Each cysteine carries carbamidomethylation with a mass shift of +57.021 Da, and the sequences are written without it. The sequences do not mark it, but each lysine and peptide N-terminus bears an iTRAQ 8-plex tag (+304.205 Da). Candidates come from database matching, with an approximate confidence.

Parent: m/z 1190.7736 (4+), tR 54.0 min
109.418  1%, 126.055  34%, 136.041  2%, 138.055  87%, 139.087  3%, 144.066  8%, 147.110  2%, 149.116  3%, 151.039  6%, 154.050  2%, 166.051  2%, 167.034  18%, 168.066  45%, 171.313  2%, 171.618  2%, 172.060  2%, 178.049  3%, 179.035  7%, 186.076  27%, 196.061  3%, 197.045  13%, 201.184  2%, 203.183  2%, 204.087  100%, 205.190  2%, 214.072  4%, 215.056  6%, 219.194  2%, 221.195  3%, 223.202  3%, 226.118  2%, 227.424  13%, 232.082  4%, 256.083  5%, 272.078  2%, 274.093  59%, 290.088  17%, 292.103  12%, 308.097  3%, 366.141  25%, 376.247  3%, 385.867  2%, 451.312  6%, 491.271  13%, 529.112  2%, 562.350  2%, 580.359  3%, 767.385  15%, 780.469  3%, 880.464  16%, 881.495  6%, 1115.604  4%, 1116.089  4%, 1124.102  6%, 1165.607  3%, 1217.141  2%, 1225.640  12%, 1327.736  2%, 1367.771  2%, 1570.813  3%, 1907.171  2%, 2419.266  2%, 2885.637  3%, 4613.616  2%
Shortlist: {"ADFELPQN[+2511.8628]FTSLEK isolated at M+1": "90%"}
Modifications: an N-glycan of composition HexNAc4Hex5NeuAc2NeuGc1 on N8 | Calculated mass: 4758.0672 Da | Cleavages seen: 7 of 13 | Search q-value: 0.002 | Protein match: Lipid-binding serum glycoprotein N-terminal domain-containing protein (A0A8C2P7J3) | Species: Capra hircus | Measured neutral mass: 4759.065 Da (M+1 peak) | Order not fixed by the main ion series: F3-E4, P6-T10, S11-L12
Assigned peaks: y1 +K (451.31), y2 +E (580.36), y4 +SL (780.47), b1 +A (376.25), b2 +D (491.27), b4 +FE (767.39), b5 +L (880.46), y2-H2O (562.35), HexNAc fragment (138.06), HexNAc fragment (144.07), HexNAc-2H2O (168.07), HexNAc-H2O (186.08), HexNAc (204.09), NeuAc-H2O (274.09), NeuGc-H2O (290.09), NeuAc (292.10), NeuGc (308.10), HexHexNAc (366.14), Y0^2+ (1124.10), Y1^2+ (1225.64), int(PQ) (226.12)

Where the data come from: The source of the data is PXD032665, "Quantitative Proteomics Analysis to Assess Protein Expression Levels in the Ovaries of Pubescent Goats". The sample derives from Capra hircus. Ovarian proteins extracted, trypsin digested, iTRAQ labelled and pooled; Easy-nLC 1200 C18 nano-LC (60 min gradient) coupled to Orbitrap Exploris 480, nano-ESI positive, data-dependent acquisition with HCD. Enzyme used for proteolysis: trypsin.